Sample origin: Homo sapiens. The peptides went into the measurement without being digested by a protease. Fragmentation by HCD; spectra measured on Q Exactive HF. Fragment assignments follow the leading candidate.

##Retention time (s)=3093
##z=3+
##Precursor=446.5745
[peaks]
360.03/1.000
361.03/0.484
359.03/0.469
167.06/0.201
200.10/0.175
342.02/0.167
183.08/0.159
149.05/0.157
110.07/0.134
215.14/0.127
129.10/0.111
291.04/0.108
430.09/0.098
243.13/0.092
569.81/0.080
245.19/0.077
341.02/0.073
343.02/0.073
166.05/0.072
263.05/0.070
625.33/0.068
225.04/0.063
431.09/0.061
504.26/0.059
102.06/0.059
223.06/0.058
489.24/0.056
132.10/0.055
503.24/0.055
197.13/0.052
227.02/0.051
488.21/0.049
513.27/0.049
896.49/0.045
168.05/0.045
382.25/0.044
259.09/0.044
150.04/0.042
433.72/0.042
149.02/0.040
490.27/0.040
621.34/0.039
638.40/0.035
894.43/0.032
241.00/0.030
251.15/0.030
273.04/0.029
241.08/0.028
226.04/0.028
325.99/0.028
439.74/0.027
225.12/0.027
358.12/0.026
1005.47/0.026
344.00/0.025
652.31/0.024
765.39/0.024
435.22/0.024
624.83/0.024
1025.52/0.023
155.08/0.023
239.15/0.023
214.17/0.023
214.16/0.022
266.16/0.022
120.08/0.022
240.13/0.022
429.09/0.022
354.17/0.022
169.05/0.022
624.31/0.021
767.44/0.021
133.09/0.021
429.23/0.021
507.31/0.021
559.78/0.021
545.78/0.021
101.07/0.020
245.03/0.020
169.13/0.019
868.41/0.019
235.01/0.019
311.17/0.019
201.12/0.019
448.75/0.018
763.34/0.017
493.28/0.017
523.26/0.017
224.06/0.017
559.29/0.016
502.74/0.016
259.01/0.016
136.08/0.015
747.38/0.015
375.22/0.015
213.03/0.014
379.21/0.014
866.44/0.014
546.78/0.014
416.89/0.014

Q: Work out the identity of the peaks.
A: {"132.10": "y1 +L", "245.19": "y2 +L", "382.25": "y3 +H", "638.40": "y5 +KQ", "767.44": "y6 +E", "896.49": "y7 +E", "448.75": "y7++", "1025.52": "y8 +E", "513.27": "y8++", "569.81": "y9++ +L", "200.10": "b2 +AQ", "493.28": "y4-NH3", "375.22": "y6-H2O++", "439.74": "y7-H2O++", "504.26": "y8-H2O++", "624.83": "y10-H2O++", "625.33": "y10-NH3++", "183.08": "b2-NH3", "101.07": "imm Q", "102.06": "imm E", "110.07": "imm H"}

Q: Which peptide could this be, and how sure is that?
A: AQLEEEKQHLL (confidence 99%)

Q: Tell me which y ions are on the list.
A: y1, y2, y3, y5, y6, y7, y8 and y9.